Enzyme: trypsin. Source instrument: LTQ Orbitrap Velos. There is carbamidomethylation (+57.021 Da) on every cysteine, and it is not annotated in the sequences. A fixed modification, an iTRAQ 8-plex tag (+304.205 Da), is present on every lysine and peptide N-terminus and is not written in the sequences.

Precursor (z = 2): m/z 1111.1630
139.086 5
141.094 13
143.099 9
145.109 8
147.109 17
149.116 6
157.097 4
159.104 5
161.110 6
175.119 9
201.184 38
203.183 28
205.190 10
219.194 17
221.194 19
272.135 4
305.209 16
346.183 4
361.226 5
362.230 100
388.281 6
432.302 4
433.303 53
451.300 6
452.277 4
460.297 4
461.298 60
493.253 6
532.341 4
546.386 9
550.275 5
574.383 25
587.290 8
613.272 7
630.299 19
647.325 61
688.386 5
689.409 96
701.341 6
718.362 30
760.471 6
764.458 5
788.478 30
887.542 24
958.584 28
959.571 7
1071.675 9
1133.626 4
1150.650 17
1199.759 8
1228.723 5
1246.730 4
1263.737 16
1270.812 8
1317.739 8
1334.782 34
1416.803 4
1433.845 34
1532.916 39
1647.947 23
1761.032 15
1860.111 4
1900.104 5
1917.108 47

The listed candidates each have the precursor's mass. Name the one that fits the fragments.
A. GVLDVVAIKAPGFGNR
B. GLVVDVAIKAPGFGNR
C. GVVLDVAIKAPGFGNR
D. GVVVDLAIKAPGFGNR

Answer: A

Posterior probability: 99%
Annotated peaks:
y1 175.12
y2-NH3 272.14
whole tag 305.21
y3 346.18
b1 362.23
a2 433.30
b2 461.30
y4 493.25
a3 546.39
y5 550.28
b3 574.38
y6-NH3 630.30
y6 647.33
b4 689.41
y7-NH3 701.34
y7 718.36
b5 788.48
b6 887.54
b7 958.58
b8 1071.68
y8-NH3 1133.63
y8 1150.65
y9-NH3 1246.73
y9 1263.74
y10-NH3 1317.74
y10 1334.78
y11-NH3 1416.80
y11 1433.85
y12 1532.92
y13 1647.95
y14 1761.03
y15 1860.11